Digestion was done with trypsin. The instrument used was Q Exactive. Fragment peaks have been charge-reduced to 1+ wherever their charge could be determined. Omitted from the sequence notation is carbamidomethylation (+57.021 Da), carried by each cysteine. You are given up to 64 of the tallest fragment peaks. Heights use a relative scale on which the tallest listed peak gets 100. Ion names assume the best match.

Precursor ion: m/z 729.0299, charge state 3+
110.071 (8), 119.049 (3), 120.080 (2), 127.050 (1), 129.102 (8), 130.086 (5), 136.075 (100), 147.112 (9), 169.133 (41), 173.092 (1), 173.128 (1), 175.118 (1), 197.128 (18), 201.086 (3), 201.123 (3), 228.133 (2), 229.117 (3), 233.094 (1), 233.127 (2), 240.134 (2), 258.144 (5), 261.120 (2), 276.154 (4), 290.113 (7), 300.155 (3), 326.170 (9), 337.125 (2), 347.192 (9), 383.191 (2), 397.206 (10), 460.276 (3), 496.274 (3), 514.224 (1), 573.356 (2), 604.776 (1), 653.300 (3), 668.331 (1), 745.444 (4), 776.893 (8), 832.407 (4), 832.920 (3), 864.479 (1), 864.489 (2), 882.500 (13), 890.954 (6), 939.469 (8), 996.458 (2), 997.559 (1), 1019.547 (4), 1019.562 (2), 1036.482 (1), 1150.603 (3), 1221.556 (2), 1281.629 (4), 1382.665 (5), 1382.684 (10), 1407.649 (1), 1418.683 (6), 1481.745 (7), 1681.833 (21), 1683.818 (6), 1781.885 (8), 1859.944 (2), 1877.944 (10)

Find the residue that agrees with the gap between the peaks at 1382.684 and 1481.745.
The spacing comes out at 99.061. That corresponds to valine (V), residue mass 99.068.

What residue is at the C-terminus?
It is lysine (K).

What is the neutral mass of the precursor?
2184.068 Da; that is (m/z − 1.00728) times 3.

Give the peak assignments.
147.112 = y1 | 276.154 = y2 | 347.192 = y3 | 460.276 = y4 | 573.356 = y5 | 745.444 = y7 | 882.500 = y8 | 1019.562 = y9 | 1150.603 = y10 | 1281.629 = y11 | 1382.684 = y12 | 1481.745 = y13 | 776.893 = y14(2+) | 1681.833 = y15 | 129.102 = y1-H2O | 130.086 = y1-NH3 | 258.144 = y2-H2O | 864.489 = y8-H2O | 832.407 = y15-H2O(2+) | 832.920 = y15-NH3(2+) | 173.092 = internal-TA | 173.128 = internal-VT-CO | 201.086 = internal-EA | 201.123 = internal-VT | 233.094 = internal-TM | 300.155 = internal-EAV | 110.071 = H immonium | 136.075 = Y immonium

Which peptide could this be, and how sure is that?
NYP[Oxidation]IEAVTMMHHTALLAEK (0.99)

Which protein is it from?
Pyruvate kinase (DASC09_000290, A0AAV5QDD5, Saccharomycopsis crataegensis), residues 344 to 362.

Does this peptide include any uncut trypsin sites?
No site was missed.

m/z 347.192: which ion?
m/z 347.192 is due to y3, that is, the last 3 residues (AEK), charge 1+.

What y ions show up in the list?
y1, y2, y3, y4, y5, y7, y8, y9, y10, y11, y12, y13, y14 and y15.